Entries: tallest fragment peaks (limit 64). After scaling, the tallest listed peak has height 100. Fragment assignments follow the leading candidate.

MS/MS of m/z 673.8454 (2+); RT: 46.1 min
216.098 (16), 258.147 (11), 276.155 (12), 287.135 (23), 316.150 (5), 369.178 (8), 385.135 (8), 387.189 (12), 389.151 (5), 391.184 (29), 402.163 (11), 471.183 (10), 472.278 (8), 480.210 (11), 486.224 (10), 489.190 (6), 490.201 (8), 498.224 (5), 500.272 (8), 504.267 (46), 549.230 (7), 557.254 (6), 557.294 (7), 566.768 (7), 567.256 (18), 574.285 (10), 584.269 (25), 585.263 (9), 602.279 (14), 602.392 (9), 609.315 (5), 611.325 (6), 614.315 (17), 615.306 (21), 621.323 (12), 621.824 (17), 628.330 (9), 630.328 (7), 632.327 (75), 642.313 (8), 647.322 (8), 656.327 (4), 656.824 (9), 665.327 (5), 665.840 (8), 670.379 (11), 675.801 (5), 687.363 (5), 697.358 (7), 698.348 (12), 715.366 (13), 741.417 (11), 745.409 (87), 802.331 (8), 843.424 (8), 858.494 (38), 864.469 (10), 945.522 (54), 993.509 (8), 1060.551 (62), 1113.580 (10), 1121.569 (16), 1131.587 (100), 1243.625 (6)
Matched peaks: y2 +EK at 276.155, y3 +D at 391.184, y4 +I at 504.267, y5 +Q at 632.327, y6 +L at 745.409, y7 +L at 858.494, y8 +S at 945.522, y9 +D at 1060.551, y10 +A at 1131.587, y11^2 +Q at 630.328, b2 +SQ at 216.098, b3 +A at 287.135, b4 +D at 402.163, b5 +S at 489.190, b6 +L at 602.279, b7 +L at 715.366, b8 +Q at 843.424, y2-H2O at 258.147, y5-H2O at 614.315, y5-NH3 at 615.306, y10-H2O at 1113.580, y10-H2O^2 at 557.294, y11-H2O^2 at 621.323, y11-NH3^2 at 621.824, b4-NH3 at 385.135, b5-H2O at 471.183, b6-H2O at 584.269, b7-H2O at 697.358, a6 at 574.285, a7 at 687.363, p-NH3^2 at 665.327, int DSL at 316.150, int ADSL at 387.189
Suggested sequence: SQADSLLQIDEK, probability 0.99
Modifications: none
Theoretical neutral mass: 1345.6725 Da
Error: +2.8 ppm
Matched intensity: 75%
Order not shown by the fragments: E11-K12

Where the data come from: The sample material stems from Adineta vaga. The protease used was trypsin. Recorded on timsTOF Pro.